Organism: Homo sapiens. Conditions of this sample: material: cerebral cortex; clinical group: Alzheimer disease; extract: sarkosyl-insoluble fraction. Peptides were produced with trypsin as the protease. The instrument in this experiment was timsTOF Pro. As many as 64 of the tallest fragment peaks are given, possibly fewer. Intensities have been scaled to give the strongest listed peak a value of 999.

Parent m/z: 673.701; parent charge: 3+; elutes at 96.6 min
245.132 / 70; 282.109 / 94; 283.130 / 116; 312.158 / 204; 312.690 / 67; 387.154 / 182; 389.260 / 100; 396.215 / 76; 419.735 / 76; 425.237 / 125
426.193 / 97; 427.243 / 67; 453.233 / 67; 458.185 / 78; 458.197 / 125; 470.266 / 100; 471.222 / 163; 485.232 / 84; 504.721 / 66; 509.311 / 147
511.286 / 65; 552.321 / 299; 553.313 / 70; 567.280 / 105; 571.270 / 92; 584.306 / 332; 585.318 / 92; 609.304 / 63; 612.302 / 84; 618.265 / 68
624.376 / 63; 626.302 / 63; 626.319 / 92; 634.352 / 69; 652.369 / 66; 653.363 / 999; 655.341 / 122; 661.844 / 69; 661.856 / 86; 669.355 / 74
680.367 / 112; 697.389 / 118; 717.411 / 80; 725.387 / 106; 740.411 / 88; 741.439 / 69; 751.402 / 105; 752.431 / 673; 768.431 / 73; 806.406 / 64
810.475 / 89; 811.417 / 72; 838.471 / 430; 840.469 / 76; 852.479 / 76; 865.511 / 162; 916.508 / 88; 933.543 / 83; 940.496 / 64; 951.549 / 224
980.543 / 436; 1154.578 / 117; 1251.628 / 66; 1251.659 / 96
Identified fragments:
- y(4), 552.32
- y(5) +T, 653.36
- y(6) +V, 752.43
- y(7) +L, 865.51
- y(8) +D, 980.54
- y(11) +N[+0.9840]GV, 1251.66
- y(12)²⁺ +A, 661.86
- b(4), 471.22
- b(5) +L, 584.31
- b(6) +L, 697.39
- b(7) +A, 768.43
- b(11), 1154.58
- b(5)-NH3, 567.28
- b(6)-NH3, 680.37
- b(7)-NH3, 751.40
- N[+0.9840]GVD internal, 387.15
Sequence: VQENLLAN[+0.9840]GVDLVTYITR
How sure: 95%
PTMs: deamidation on N8
Molecular formula: C89H147N23O30
Source protein: V-type proton ATPase subunit C 1 (ATP6V1C1, P21283)
Location: 87-104
Taxon: Homo sapiens
Stretches of unproven order: V1-N4, N8-V10, Y15-R18